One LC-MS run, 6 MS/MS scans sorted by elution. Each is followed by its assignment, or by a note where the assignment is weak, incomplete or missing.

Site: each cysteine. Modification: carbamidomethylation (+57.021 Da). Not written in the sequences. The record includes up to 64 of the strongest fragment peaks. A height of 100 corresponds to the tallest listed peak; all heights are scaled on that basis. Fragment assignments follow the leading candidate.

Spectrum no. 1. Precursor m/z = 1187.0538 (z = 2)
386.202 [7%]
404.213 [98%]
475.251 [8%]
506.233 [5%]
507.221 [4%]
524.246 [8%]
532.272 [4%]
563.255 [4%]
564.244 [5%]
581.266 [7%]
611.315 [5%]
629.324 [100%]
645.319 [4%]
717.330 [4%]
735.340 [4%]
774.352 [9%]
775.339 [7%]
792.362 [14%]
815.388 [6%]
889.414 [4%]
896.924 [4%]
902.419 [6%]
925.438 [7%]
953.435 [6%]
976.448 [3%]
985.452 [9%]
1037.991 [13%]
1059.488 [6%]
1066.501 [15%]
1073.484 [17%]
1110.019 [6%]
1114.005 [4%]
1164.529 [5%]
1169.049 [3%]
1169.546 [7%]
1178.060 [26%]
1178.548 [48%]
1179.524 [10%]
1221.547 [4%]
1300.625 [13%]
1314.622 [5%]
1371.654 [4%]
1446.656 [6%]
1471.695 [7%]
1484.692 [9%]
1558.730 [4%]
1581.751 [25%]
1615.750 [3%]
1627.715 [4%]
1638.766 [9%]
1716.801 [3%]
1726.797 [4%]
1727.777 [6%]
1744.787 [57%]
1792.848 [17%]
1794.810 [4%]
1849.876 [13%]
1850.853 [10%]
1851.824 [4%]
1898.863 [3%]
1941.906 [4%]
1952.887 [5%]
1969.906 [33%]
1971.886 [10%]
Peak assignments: y(4) = 404.213, y(5) +A = 475.251, y(6) +G = 532.272, y(7) +P = 629.324, y(9) +GE = 815.388, y(10) +S = 902.419, y(12) +GN = 1073.484, y(14) +P[Oxidation]K = 1314.622, y(15) +G = 1371.654, y(16) +P[Oxidation] = 1484.692, y(17) +P = 1581.751, y(18) +G = 1638.766, y(20) +PG = 1792.848, y(20)++ = 896.924, y(21) +G = 1849.876, y(21)++ = 925.438, y(23)++ +PQ = 1037.991, y(24)++ +G = 1066.501, y(25)++ +S = 1110.019, b(6) = 524.246, b(7) +G = 581.266, b(9) +PG = 735.340, b(10) +G = 792.362, b(11) +P = 889.414, b(13) +P[Oxidation]G = 1059.488, b(15) +P[Oxidation]K = 1300.625, b(17) +GN = 1471.695, b(18) +S = 1558.730, b(19) +G = 1615.750, b(20) +E = 1744.787, b(22) +PG = 1898.863, b(23) +A = 1969.906, b(23)++ = 985.452, b(26)++ +P[Oxidation]GS = 1114.005, y(4)-H2O = 386.202, y(7)-H2O = 611.315, b(6)-H2O = 506.233, b(6)-NH3 = 507.221, b(7)-H2O = 563.255, b(7)-NH3 = 564.244, b(9)-H2O = 717.330, b(10)-H2O = 774.352, b(10)-NH3 = 775.339, b(23)-NH3 = 1952.887, b(23)-H2O++ = 976.448, a(20) = 1716.801, a(23) = 1941.906, precursor-H2O++ = 1178.060, precursor-NH3++ = 1178.548
Candidate: GPSGPQGPGGPP[Oxidation]GP[Oxidation]KGNSGEPGAP[Oxidation]GSK, fair

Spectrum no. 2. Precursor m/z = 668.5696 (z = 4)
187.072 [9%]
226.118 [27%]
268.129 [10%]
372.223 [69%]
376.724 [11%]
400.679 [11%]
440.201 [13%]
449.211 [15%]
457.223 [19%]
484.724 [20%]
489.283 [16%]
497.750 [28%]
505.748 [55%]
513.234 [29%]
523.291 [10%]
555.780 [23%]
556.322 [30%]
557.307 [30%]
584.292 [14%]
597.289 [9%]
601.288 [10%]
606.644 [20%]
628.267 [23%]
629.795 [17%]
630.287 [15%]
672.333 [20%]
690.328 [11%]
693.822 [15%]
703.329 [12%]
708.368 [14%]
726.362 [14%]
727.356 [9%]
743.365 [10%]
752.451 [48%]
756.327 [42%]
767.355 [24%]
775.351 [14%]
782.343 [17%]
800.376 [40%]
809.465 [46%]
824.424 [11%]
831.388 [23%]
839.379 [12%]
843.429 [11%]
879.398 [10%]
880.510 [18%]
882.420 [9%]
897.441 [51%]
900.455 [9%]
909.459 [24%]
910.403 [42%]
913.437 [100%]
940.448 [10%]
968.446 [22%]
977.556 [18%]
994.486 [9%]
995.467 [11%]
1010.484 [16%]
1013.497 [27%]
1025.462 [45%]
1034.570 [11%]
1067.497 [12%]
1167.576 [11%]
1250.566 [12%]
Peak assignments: y(4) = 372.223, y(6) +GQ = 557.307, y(7) +D = 672.333, y(8) +A = 743.365, y(9) +G = 800.376, y(10) +P[Oxidation] = 913.437, y(10)++ = 457.223, y(11) +P = 1010.484, y(11)++ = 505.748, y(12) +G = 1067.497, b(8) = 756.327, b(10) +PG = 910.403, b(14)++ = 629.795, b(16)++ +AG = 693.822, b(17)++ +F = 767.355, b(19)++ +AG = 831.388, int GPA = 226.118, int GPP[Oxidation] = 268.129, int P[Oxidation]GDRGE = 628.267
Candidate: GAP[Oxidation]GDRGEPGPPGPAGFAGPP[Oxidation]GADGQPGAK, speculative

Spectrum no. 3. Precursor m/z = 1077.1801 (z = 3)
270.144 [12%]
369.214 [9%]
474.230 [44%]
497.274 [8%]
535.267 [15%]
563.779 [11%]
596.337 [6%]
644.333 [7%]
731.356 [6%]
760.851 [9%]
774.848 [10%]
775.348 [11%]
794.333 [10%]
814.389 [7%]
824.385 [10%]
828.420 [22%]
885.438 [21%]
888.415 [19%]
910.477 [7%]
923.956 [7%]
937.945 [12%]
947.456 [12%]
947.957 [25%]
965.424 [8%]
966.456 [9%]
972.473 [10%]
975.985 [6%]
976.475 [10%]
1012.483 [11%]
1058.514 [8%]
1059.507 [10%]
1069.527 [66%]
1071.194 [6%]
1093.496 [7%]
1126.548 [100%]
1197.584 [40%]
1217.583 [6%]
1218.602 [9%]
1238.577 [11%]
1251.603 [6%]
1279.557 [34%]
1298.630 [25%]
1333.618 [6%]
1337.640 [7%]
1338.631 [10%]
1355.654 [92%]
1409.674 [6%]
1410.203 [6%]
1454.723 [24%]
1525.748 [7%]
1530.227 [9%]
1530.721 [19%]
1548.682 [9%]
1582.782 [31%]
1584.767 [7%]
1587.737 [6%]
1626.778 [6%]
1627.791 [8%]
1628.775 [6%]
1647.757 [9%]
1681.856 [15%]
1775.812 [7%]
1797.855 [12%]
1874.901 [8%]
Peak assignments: y(4) = 474.230, y(6) +GL = 644.333, y(7) +S = 731.356, y(8) +P = 828.420, y(9) +G = 885.438, y(10) +S = 972.473, y(11) +P = 1069.527, y(11)++ = 535.267, y(12) +G = 1126.548, y(12)++ = 563.779, y(13) +A = 1197.584, y(14) +T = 1298.630, y(15) +G = 1355.654, y(16) +V = 1454.723, y(17) +A = 1525.748, y(18) +G = 1582.782, y(19) +V = 1681.856, y(22)++ +P[Oxidation]GV = 975.985, y(27)++ = 1218.602, y(31)++ = 1409.674, y(34)++ +SGP = 1530.227, b(9) = 794.333, b(12) +GNK = 1093.496, b(14) +GE = 1279.557, b(17) +P[Oxidation]GV = 1548.682, b(17)++ = 774.848, b(18) +V = 1647.757, b(18)++ = 824.385, b(20) +GA = 1775.812, b(20)++ = 888.415, b(21) +V = 1874.901, b(21)++ = 937.945, b(22)++ +G = 966.456, y(15)-H2O = 1337.640, y(15)-NH3 = 1338.631, y(21)-H2O++ = 910.477, precursor-H2O+++ = 1071.194, int P[Oxidation]GV = 270.144, int P[Oxidation]GVV = 369.214, int P[Oxidation]GVVGA = 497.274, b(17)++ isotope = 775.348, y(34)++ isotope = 1530.721
Candidate: GP[Oxidation]SGPP[Oxidation]GPDGNKGEP[Oxidation]GVVGAVGTAGPSGPSGLP[Oxidation]GER, tentative or GPSGP[Oxidation]P[Oxidation]GPDGNKGEP[Oxidation]GVVGAVGTAGPSGPSGLP[Oxidation]GER, speculative
The doubt is over which residue is modified.

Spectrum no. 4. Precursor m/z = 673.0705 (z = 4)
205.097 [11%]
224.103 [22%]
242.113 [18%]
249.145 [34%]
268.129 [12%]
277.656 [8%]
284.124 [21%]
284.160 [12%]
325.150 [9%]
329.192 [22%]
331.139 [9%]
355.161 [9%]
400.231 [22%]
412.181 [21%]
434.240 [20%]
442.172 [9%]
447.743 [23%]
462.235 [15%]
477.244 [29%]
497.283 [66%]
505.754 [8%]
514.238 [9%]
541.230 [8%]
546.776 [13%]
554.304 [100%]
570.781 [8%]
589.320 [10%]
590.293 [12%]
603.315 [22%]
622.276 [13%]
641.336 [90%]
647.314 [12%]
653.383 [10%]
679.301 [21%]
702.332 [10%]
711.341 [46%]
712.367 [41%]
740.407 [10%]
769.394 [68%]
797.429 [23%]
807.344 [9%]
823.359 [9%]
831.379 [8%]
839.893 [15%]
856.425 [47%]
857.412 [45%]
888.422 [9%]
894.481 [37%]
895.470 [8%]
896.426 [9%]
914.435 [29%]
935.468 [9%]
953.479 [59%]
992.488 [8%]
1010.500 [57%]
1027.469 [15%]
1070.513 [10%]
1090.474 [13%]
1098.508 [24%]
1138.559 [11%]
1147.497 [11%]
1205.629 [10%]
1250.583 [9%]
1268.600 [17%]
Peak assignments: y(3) +GPR = 329.192, y(4) +A = 400.231, y(5) +P = 497.283, y(5)++ = 249.145, y(6) +G = 554.304, y(6)++ = 277.656, y(7) +S = 641.336, y(8) +A = 712.367, y(9) +G = 769.394, y(10) +S = 856.425, y(11) +P = 953.479, y(11)++ = 477.244, y(12) +G = 1010.500, y(12)++ = 505.754, y(13) +Q = 1138.559, y(16)++ +PGE = 711.341, y(19)++ +P[Oxidation]GS = 839.893, y(20)++ +P = 888.422, b(2) +GF = 205.097, b(5) +SGL = 462.235, b(6) +Q = 590.293, b(7) +G = 647.314, b(9) +PP[Oxidation] = 857.412, b(10) +G = 914.435, b(14) = 1268.600, y(11)-H2O = 935.468, y(12)-H2O = 992.488, y(16)-H2O++ = 702.332, y(19)-NH3++ = 831.379, b(4)-H2O = 331.139, b(10)-H2O = 896.426, b(14)-H2O = 1250.583, a(5) = 434.240, int GSP-H2O = 224.103, int GSP = 242.113, int GPP[Oxidation] = 268.129, int PGE = 284.124, int GPP[Oxidation]G = 325.150, int PP[Oxidation]GS = 355.161, int PGEQ = 412.181
Candidate: GFSGLQGPP[Oxidation]GPP[Oxidation]GSPGEQGPSGASGPAGPR, fair

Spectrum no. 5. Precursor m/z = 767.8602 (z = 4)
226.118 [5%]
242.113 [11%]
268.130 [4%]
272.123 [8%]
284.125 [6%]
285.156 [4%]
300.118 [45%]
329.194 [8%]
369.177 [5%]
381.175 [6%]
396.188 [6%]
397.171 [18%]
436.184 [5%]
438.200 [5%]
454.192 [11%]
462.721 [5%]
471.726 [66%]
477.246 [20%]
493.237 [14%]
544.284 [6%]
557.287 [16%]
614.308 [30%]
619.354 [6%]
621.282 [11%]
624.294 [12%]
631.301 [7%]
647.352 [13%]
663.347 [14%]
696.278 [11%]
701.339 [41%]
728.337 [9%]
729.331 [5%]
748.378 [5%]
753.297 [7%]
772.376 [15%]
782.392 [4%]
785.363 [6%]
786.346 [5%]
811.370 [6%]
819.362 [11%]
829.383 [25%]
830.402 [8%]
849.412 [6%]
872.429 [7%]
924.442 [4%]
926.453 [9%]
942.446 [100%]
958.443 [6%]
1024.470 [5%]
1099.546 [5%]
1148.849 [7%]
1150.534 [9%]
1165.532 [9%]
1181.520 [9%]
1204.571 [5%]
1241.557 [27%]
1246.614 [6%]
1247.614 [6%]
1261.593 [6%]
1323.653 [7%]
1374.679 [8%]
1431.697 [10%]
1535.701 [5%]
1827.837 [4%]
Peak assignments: y(3) +GPR = 329.194, y(5) +PM = 557.287, y(6) +G = 614.308, y(7) +S = 701.339, y(8) +A = 772.376, y(10) +P[Oxidation]G = 942.446, y(10)++ = 471.726, y(13) +P[Oxidation]GE = 1241.557, y(13)++ = 621.282, y(17)++ = 819.362, b(8) = 663.347, b(13) = 1099.546, b(14) +F = 1246.614, b(15) +Q = 1374.679, b(16) +G = 1431.697, b(20) = 1827.837, y(10)-H2O = 924.442, y(10)-H2O++ = 462.721, int PQ = 226.118, int P[Oxidation]GA = 242.113, int P[Oxidation]GP = 268.130, int P[Oxidation]GE = 300.118, int QGPP[Oxidation] = 396.188, int PP[Oxidation]GE = 397.171, int PPGAPG = 477.246, int P[Oxidation]GPPGA = 493.237, b(14) isotope = 1247.614
Candidate: GLP[Oxidation]GPPGAPGPQGFQGPP[Oxidation]GEP[Oxidation]GEP[Oxidation]GASGPMGPR, speculative

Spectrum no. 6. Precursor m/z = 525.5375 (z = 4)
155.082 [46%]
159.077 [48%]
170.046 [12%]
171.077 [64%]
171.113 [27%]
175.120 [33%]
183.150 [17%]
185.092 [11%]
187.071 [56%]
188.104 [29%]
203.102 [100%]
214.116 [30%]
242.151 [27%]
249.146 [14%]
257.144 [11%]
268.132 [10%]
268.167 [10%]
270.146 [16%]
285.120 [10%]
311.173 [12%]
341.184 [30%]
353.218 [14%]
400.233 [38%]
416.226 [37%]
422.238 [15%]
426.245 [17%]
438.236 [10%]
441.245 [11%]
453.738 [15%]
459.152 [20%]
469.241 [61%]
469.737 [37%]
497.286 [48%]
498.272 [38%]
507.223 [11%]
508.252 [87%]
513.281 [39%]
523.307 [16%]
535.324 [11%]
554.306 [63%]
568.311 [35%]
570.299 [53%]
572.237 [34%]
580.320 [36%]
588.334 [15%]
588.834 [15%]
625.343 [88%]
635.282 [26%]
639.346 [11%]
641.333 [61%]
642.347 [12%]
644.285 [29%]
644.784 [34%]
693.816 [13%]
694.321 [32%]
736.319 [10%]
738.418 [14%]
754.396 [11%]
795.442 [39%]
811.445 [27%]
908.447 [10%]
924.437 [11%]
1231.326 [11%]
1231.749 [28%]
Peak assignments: y(1) +R = 175.120, y(4) +P[Oxidation]GA = 416.226, y(5) +P = 513.281, y(5)++ = 257.144, y(6) +G = 570.299, y(7) +A = 641.333, y(9) +GI = 811.445, y(13)++ = 588.334, b(2) +GL = 171.113, b(4) +P[Oxidation]G = 341.184, b(7) +VAG = 568.311, b(8) +A = 639.346, b(9) +V = 738.418, b(10) +G = 795.442, b(5)-H2O = 422.238, int GIA = 242.151, int GPP[Oxidation] = 268.132, int GPL = 268.167, int P[Oxidation]GV = 270.146, int P[Oxidation]GVAGA = 469.241, int PGPLGI = 535.324, y(13)++ isotope = 588.834
Candidate: GLP[Oxidation]GVAGAVGEPGPLGIAGPP[Oxidation]GAR, tentative or GLP[Oxidation]GVAGAVGEP[Oxidation]GPLGIAGPPGAR, speculative
The doubt is over which residue is modified.

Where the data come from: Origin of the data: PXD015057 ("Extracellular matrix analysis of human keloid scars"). The biological source of the sample is Homo sapiens. De-epithelialized dermis sequentially extracted with 0.5 M NaCl, 0.08% SDS (not analysed) and 4 M GuHCl; deglycosylation in O18-water, reduction, alkylation, acetone precipitation, trypsin digestion, C18 cleanup; nanoLC Q Exactive Plus DDA top-15, label-free. The sample: material: dermis (de-epithelialized skin); extract: 4 M guanidine hydrochloride (integral ECM fraction). Digestion was done with trypsin.